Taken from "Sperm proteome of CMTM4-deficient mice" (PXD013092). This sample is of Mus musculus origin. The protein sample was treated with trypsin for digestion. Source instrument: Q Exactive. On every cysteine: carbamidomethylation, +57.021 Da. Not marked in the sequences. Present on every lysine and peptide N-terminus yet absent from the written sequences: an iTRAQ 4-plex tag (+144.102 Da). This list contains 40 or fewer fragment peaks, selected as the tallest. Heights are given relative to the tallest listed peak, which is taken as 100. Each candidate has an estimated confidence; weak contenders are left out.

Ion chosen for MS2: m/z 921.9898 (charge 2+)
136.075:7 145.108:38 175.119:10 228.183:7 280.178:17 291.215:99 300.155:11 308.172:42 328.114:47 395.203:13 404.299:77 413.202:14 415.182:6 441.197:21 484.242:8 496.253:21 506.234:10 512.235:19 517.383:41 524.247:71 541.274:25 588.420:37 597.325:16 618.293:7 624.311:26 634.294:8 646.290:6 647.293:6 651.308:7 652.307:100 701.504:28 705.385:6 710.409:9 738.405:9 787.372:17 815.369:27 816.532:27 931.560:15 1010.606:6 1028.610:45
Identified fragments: y1 291.215 | y2 404.299 | y3 517.383 | y4 588.420 | y5 701.504 | y6 816.532 | y7 931.560 | y8 1028.610 | b1 308.172 | b2 395.203 | b3 524.247 | b4 652.307 | b5 815.369 | y8-H2O 1010.606 | b3-H2O 506.234 | b4-H2O 634.294 | a1 280.178 | a3 496.253 | a4 624.311 | a5 787.372 | DIA internal 300.155 | PN(+0.98)D internal 328.114 | N(+0.98)DIA internal 415.182 | PN(+0.98)DI internal 441.197 | PN(+0.98)DIA internal 512.235 | imm. Y 136.075 | intact tag 145.108
Candidate sequences:
* YSEQYPN(+0.98)DIALLK - 99%
Mass error: -0.2 ppm
Intensity explained: 87%
Backbone bonds with an ion: 12 of 12
Source protein: Testisin (Prss21, Q9JHJ7)
Position in protein: 140-152
Taxon: Mus musculus
Order not shown by the fragments: none